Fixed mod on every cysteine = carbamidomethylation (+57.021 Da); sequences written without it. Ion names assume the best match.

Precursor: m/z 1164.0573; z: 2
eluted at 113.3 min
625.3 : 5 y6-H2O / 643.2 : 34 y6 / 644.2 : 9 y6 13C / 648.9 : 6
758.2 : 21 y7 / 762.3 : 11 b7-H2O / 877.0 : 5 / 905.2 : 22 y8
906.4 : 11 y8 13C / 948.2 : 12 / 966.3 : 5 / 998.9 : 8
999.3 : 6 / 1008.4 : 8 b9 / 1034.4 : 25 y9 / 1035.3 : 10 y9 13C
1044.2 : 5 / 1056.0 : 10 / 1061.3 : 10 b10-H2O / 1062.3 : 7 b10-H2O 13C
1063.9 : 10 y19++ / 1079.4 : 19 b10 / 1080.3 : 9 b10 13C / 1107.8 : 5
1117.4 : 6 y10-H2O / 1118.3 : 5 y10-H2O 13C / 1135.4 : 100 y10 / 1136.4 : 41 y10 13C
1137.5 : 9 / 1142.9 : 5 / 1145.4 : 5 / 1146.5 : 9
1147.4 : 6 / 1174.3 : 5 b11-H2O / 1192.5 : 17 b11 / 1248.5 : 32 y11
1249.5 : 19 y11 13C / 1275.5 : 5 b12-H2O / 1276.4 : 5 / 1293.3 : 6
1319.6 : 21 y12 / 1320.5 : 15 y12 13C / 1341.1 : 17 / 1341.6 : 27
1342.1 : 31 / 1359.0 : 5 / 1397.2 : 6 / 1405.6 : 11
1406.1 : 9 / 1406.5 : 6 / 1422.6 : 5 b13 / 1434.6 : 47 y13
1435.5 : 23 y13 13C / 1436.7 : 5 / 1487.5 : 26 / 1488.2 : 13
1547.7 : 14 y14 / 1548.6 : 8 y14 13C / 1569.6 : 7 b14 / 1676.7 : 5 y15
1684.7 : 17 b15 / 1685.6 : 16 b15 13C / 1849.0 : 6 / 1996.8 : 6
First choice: ISMFGDEIDAITEFDPLTGQK - secure
Modified residues: none | Elemental formula: C103H159N23O36S | Calculated mass: 2326.1039 Da | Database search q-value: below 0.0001 | Residues whose order the peaks leave open: I1-S2, M3-D6, P16-K21

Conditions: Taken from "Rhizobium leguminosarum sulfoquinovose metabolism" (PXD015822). Taxon: Rhizobium cf. leguminosarum. The proteins were cleaved with trypsin. Spectra were recorded on LTQ Orbitrap Elite using CID fragmentation. The fragment scans are low resolution (about ±0.5 m/z).